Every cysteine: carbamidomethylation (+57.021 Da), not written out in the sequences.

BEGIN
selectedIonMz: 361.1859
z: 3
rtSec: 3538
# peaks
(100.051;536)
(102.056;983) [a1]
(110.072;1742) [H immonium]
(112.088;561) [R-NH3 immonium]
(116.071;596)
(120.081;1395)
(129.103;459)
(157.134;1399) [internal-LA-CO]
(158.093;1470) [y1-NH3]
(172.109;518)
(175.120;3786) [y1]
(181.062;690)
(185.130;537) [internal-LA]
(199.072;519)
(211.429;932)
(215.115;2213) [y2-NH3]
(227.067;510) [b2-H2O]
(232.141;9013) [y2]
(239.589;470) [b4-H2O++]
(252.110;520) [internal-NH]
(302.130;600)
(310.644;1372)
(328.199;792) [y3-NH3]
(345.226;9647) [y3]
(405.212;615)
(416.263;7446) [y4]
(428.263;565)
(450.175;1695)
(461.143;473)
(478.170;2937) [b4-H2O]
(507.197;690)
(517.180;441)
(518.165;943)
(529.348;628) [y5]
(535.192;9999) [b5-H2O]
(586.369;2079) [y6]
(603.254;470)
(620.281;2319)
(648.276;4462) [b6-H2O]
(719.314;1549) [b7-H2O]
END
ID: EDNHGLALGR
Match confidence: very strong
Next best: none close
Modified residues: none
Molecular formula: C44H72N16O16
Precursor mass error: +4.3 ppm
Share of listed intensity explained: 80%
Cleavages seen: 6 of 9
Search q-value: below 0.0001
Species: Drosophila melanogaster

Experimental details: The sample originates from Drosophila melanogaster. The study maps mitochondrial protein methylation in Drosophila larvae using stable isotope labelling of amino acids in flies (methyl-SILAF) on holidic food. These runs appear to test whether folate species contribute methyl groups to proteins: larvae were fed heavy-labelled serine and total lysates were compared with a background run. The digestion used trypsin. MS2 fragmentation method: HCD.